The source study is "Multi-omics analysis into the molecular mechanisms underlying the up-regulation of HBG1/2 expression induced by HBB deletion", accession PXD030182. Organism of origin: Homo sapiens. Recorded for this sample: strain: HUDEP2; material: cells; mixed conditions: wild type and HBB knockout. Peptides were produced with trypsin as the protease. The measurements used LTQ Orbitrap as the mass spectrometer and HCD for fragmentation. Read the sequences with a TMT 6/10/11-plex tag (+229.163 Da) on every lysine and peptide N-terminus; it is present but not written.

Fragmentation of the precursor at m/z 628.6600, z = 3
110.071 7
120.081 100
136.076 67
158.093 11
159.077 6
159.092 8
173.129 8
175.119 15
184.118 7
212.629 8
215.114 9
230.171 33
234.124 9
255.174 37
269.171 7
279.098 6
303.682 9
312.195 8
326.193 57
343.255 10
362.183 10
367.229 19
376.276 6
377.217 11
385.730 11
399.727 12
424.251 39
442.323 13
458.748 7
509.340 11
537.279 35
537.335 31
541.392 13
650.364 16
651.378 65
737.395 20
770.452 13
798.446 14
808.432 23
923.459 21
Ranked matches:
1. HGINFYDASLGTFGR	99%
Elemental formula: C83[13C]4H127N22[15N]O24; Calculated monoisotopic mass: 1882.9529 Da; Error: +2.8 ppm; Matched intensity: 81%; Cleavages seen: 11 of 14; Precursor neutral mass: 1882.958 Da
Annotation: y1 at 175.12, y5 at 537.28, y6 at 650.36, y7 at 737.40, y8 at 808.43, y9 at 923.46, b1 at 367.23, b1²⁺ at 184.12, b2 at 424.25, b2²⁺ at 212.63, b3 at 537.34, b3²⁺ at 269.17, b4 at 651.38, b4²⁺ at 326.19, b5 at 798.45, b5²⁺ at 399.73, y1-NH3 at 158.09, y2-NH3 at 215.11, y3-NH3 at 362.18, a3 at 509.34, a5 at 770.45, AS internal at 159.08, YD internal at 279.10, imm(H) at 110.07, imm(F) at 120.08, imm(Y) at 136.08, intact tag at 230.17